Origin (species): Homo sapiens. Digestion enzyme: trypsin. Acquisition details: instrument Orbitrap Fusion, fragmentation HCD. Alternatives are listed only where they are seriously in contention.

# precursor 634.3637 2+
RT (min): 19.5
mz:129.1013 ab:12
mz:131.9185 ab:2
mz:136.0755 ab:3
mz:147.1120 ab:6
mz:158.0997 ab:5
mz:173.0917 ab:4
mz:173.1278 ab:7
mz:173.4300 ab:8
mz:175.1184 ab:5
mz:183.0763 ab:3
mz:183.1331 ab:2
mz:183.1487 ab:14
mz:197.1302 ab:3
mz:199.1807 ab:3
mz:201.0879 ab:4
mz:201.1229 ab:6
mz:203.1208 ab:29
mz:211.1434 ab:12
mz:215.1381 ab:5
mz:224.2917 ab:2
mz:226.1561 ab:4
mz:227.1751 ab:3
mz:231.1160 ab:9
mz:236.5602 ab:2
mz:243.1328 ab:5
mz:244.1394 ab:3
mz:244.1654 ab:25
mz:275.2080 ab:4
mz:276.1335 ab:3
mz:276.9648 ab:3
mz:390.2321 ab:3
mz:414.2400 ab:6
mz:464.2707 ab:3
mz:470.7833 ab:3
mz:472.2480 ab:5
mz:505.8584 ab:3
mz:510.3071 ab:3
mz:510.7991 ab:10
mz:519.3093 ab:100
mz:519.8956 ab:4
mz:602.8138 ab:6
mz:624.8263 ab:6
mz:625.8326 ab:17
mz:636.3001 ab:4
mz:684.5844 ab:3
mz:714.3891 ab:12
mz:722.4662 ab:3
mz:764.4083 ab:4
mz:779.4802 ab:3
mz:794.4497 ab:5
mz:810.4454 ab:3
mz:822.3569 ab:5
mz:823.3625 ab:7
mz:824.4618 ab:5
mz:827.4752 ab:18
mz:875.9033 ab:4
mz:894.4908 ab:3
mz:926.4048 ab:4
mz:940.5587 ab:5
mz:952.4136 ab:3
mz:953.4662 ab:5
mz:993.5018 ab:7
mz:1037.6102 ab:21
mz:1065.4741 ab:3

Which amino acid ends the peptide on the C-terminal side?
Lysine [K].

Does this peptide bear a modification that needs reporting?
No, nothing to report.

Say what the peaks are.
{"147.1120": "y_1", "244.1654": "y_2", "472.2480": "y_4", "714.3891": "y_6", "827.4752": "y_7", "414.2400": "y_7++", "940.5587": "y_8", "470.7833": "y_8++", "1037.6102": "y_9", "519.3093": "y_9++", "231.1160": "b_2", "129.1013": "y_1-H2O", "226.1561": "y_2-H2O", "810.4454": "y_7-NH3", "510.7991": "y_9-NH3++", "390.2321": "b_7-NH3++", "203.1208": "a_2", "183.1487": "internal PL-CO", "197.1302": "internal VP", "199.1807": "internal LL-CO", "211.1434": "internal PL", "227.1751": "internal LL"}

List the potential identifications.
MVPLLNKNNPK (confident)

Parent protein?
Junction plakoglobin (JUP, P14923), residues 273 to 283.

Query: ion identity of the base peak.
Ion: y_9++. m/z: 519.3093. Corresponds to the last 9 residues (PLLNKNNPK), charge 2+.